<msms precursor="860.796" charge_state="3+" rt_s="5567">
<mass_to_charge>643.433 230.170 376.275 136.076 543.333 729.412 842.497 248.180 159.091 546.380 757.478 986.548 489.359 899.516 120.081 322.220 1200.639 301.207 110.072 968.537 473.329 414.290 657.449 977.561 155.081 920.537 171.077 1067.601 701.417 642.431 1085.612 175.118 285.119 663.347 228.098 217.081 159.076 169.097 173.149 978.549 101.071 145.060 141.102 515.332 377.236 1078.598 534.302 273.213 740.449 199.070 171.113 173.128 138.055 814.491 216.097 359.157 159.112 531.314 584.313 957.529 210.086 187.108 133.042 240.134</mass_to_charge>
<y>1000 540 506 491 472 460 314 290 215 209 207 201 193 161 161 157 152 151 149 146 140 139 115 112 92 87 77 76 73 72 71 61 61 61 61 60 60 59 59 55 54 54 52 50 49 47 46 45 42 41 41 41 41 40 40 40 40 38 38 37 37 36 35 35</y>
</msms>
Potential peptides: {"(tmt)-ALEWLGDISSGGSTGYNPGLK(tmt)": "99%"}
Molecular formula: C110[13C]8H184N26[15N]2O36
Monoisotopic mass: 2579.3637 Da
Matched intensity: 67%
Bonds covered: 14 of 20
Order not shown by the fragments: D7-S13
Assignments: 136.076 imm Y; 145.060 internal-SG; 155.081 internal-PG; 159.076 internal-TG; 159.091 imm W; 171.113 internal-LG; 230.170 intact tag; 273.213 a1; 301.207 b1; 322.220 y4^2; 376.275 y1; 414.290 b2; 489.359 y2; 543.333 b3; 546.380 y3; 643.433 y4; 701.417 a4; 729.412 b4; 740.449 y5-NH3; 757.478 y5; 842.497 b5; 899.516 b6; 920.537 y6; 977.561 y7; 1078.598 y8

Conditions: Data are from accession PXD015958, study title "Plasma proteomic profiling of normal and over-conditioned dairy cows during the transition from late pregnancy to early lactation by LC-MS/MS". The analysed material came from Bos taurus. The sample: strain: Holstein; material: blood plasma. Digest: trypsin. The peptides were measured on Q Exactive Plus.